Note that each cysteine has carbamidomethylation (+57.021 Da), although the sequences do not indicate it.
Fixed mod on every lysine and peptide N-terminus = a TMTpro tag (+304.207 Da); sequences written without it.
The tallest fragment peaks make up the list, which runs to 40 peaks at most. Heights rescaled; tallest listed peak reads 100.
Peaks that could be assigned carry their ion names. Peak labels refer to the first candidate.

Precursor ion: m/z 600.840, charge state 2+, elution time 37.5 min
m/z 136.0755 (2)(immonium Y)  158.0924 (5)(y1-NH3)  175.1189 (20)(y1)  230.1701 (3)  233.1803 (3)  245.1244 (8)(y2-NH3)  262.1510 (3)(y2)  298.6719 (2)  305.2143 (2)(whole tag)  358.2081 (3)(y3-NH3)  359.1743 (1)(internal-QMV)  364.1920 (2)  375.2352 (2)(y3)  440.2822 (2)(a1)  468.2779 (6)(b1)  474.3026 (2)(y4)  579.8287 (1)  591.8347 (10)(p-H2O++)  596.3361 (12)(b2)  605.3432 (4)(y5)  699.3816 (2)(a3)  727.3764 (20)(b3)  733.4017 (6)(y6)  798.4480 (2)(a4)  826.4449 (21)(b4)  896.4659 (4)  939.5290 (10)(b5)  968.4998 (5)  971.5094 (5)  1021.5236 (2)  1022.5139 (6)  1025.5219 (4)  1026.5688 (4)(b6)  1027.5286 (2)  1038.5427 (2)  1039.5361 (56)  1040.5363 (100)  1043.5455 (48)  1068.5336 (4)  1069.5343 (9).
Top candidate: YQMVISR (0.99)
Modified residues: only the fixed ones; Molecular formula: C47[13C]7H90N12[15N]2O14S; Bond coverage: 6 of 6; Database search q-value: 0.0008

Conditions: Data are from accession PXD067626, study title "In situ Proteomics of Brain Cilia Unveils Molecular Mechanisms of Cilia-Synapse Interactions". Organism of origin: Mus musculus. Conditions of this sample: extract: streptavidin-enriched biotinylated proteins; fraction: fraction 9. Digest: trypsin. The method of fragmentation was HCD.